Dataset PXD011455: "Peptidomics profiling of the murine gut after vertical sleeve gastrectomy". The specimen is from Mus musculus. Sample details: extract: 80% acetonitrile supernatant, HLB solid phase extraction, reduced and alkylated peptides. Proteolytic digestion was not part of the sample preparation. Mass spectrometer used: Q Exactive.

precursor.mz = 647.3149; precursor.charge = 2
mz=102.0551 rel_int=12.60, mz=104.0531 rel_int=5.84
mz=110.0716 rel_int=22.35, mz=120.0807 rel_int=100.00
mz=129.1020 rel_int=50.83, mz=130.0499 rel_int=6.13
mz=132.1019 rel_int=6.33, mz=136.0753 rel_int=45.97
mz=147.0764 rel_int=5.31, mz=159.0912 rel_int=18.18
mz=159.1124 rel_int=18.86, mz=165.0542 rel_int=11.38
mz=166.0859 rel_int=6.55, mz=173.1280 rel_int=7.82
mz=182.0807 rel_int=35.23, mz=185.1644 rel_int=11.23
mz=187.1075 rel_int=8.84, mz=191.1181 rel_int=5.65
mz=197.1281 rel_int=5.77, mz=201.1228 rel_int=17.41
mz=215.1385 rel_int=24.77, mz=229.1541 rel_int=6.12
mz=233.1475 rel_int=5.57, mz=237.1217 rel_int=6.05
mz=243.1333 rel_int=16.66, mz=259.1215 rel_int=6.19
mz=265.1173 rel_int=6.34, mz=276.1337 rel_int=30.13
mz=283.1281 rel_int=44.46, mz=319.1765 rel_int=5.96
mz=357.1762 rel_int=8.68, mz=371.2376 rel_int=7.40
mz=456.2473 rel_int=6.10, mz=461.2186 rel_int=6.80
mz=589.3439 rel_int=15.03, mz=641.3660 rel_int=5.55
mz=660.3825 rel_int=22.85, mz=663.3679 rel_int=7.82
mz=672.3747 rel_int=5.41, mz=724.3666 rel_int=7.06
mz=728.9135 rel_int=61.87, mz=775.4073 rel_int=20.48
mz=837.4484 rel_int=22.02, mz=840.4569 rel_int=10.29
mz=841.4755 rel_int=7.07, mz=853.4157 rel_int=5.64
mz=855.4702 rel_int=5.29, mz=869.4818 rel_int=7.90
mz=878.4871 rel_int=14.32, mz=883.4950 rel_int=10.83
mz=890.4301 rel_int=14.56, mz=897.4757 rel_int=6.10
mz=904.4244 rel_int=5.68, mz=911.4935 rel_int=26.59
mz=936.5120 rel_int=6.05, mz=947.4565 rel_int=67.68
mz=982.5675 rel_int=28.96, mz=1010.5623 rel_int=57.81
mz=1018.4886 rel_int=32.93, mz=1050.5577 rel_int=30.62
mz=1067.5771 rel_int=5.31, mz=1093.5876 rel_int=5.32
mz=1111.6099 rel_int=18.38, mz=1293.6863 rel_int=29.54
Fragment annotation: y1 +F at 166.09, y5 at 589.34, y6 +A at 660.38, y7 +D at 775.41, y8 +D at 890.43, y9 +G at 947.46, y10 +A at 1018.49, b3 +AGF at 276.13, immonium F at 120.08
Assignment: AGFAGDDAPRAVF
Chance of being right: 99%
Calculated mass: 1292.6149 Da; Precursor error: +0.2 ppm; Explained intensity: 27%; Bonds covered: 7 of 12; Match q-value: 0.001; Order not shown by the fragments: A1-F3, P9-V12